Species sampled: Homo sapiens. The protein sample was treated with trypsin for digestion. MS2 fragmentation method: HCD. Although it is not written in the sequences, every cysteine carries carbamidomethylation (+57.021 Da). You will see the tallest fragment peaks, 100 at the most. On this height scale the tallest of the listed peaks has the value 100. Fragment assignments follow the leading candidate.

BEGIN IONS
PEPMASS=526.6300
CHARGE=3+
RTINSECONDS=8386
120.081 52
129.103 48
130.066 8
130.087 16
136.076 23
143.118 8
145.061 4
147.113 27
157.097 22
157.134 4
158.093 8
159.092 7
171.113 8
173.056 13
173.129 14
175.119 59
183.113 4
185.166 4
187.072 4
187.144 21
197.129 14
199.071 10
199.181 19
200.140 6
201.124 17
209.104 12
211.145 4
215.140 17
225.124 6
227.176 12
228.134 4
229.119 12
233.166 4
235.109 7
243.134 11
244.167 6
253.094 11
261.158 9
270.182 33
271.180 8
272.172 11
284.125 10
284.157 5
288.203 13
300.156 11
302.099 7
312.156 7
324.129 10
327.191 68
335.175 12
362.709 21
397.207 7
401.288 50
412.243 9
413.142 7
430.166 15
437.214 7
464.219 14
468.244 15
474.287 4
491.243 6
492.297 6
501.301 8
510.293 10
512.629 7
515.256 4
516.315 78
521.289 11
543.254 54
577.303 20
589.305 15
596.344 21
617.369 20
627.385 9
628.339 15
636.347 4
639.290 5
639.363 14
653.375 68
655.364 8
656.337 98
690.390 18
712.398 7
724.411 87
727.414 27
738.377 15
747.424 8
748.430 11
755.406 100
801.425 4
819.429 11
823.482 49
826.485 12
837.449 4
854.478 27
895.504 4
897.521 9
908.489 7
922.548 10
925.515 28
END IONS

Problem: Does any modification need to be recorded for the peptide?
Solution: Reportable modification: yes; carbamylation on the N-terminus.

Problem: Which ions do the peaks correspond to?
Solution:
- y_1, 175.119
- y_2, 288.203
- y_3, 401.288
- y_4, 516.315
- y_5, 653.375
- y_5 2+, 327.191
- y_6, 724.411
- y_6 2+, 362.709
- y_7, 823.482
- y_7 2+, 412.243
- y_8, 922.548
- b_3, 430.166
- b_4, 543.254
- b_5, 656.337
- b_6, 755.406
- b_7, 854.478
- b_8, 925.515
- b_10 2+, 589.305
- y_1-NH3, 158.093
- y_2-NH3, 271.180
- y_5-NH3, 636.347
- b_3-NH3, 413.142
- b_6-NH3, 738.377
- b_7-NH3, 837.449
- b_8-NH3, 908.489
- a_4, 515.256
- a_5, 628.339
- a_6, 727.414
- a_7, 826.485
- a_8, 897.521
- internal-VA-CO, 143.118
- internal-VA, 171.113
- internal-LL-CO, 199.181
- internal-DL-CO, 201.124
- internal-AH, 209.104
- internal-LL, 227.176
- internal-DL, 229.119
- internal-HD, 253.094
- internal-VVA, 270.182
- internal-AHD, 324.129
- internal-AHDL, 437.214

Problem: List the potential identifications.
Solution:
#1 [+43.0058]-DRDLLVVAHDLIR (confidence 99%)

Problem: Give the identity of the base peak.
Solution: That peak, m/z 755.406, is b_6: the first 6 residues (DRDLLV), charge 1+.

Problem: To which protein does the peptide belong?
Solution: Protein FAM118A (FAM118A, Q9NWS6), residues 84 to 96.